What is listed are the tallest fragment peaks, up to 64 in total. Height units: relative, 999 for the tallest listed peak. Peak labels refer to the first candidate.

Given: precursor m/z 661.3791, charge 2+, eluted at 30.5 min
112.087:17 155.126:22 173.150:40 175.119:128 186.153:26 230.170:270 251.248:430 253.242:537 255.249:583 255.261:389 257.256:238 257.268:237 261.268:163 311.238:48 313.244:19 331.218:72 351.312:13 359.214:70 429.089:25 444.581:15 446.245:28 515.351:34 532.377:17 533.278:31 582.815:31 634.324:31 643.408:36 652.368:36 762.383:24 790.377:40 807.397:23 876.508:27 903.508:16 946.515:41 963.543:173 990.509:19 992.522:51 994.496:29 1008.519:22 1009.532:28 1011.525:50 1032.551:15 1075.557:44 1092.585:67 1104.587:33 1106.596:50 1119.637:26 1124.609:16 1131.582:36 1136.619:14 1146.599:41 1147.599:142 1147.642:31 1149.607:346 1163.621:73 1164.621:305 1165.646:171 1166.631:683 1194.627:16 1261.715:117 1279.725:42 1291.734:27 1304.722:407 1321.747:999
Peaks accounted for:
mz,ion
1321.747,parent
230.170,intact tag
963.543,y6
175.119,y1
331.218,a1
359.214,b1
946.515,y6-NH3
790.377,b5
652.368,parent-H2O++
643.408,y3-NH3
515.351,y2-NH3
533.278,b3
1147.642,b6
446.245,b2
876.508,y5
1119.637,a6
762.383,a5
112.087,imm(R-NH3)
532.377,y2
Candidate sequences:
1. [TMT6plex]-ESSEQK[TMT6plex]R, strong, 90%
Molecular formula: C49[13C]8H98N14[15N]2O19; Precursor mass error: +2.5 ppm; Share of listed intensity explained: 27%; Bonds covered: 5 of 6; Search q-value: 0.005; Source protein: Glutamate dehydrogenase (A0A3Q2DEG7); Precursor neutral mass: 1320.744 Da

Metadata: Source organism: Cyprinodon variegatus. Recorded for this sample: run type: fraction series; material: liver; sex: male; TMT mix: 5 ethinyl estradiol 100 ng/L pools and 5 solvent control (DMSO) pools; time: 7 days exposure. Peptides were produced with trypsin as the protease. The instrument in this experiment was LTQ Orbitrap Elite.